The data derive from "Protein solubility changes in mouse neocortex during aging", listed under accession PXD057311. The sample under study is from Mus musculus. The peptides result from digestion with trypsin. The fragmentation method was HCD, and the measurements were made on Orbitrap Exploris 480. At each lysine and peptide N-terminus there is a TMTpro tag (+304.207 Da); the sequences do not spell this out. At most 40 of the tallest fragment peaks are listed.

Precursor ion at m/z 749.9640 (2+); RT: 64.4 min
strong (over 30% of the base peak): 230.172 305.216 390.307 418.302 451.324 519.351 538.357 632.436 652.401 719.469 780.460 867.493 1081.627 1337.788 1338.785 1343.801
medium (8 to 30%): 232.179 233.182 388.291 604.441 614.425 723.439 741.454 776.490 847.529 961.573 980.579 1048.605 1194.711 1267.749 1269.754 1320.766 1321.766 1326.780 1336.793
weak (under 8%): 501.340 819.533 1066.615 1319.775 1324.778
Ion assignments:
  451.324 y1
  538.357 y2
  652.401 y3
  723.439 y4
  780.460 y5
  867.493 y6
  980.579 y7
  1081.627 y8
  418.302 b1
  519.351 b2
  632.436 b3
  719.469 b4
  776.490 b5
  847.529 b6
  961.573 b7
  1048.605 b8
  501.340 b2-H2O
  614.425 b3-H2O
  390.307 a1
  604.441 a3
  819.533 a6
  741.454 prec-NH3++
  305.216 intact tag
Proposed peptides:
1. ITLSGANSK	0.99
Calculated monoisotopic mass: 1497.9012 Da
Matched intensity: 64%
Cleavages seen: 8 of 8
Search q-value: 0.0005
Source protein: Zinc finger protein 800 (Znf800, Q0VEE6)
Residues: 384-392
Measured neutral mass: 1497.913 Da
Order not shown by the fragments: none